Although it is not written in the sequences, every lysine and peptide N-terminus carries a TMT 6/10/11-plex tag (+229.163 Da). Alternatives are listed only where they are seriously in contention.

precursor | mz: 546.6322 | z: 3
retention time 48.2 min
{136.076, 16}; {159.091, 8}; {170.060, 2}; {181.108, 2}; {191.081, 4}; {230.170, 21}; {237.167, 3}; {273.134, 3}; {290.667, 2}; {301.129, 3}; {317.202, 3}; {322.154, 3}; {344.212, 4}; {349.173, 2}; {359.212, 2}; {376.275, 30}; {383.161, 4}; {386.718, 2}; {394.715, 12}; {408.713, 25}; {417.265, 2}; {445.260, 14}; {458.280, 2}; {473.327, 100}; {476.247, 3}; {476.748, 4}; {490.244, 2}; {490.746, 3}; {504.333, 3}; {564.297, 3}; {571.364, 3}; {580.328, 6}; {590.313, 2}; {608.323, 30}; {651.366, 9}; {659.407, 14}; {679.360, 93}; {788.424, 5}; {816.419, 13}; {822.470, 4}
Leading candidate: NTYAHYWPK, 0.99
Chemical formula: C73[13C]8H114N16[15N]2O18
Calculated mass: 1636.8768 Da
Precursor error: -1.2 ppm
Backbone bonds with an ion: 8 of 8
Peak assignments: 136.08 Y immonium | 159.09 W immonium | 230.17 whole tag | 237.17 y2(2+) | 273.13 internal-HY-CO | 301.13 internal-HY | 344.21 b1 | 376.28 y1 | 408.71 b5(2+) | 417.27 a2 | 445.26 b2 | 473.33 y2 | 490.24 b6(2+) | 490.75 b6(2+)+i | 580.33 a3 | 590.31 b3-H2O | 608.32 b3 | 651.37 a4 | 659.41 y3 | 679.36 b4 | 788.42 a5 | 816.42 b5 | 822.47 y4

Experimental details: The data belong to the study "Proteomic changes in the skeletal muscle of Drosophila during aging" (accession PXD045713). Source species: Drosophila melanogaster. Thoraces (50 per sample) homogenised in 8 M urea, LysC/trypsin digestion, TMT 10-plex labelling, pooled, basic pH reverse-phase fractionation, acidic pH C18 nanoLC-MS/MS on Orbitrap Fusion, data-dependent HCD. Sample conditions: run type: fraction series; strain: w1118; material: thorax (skeletal muscle), male; mixed conditions: age 1 week and 8 weeks; fraction: 4. Proteins were proteolysed with trypsin. Mass spectrometer Orbitrap Fusion, fragmentation HCD.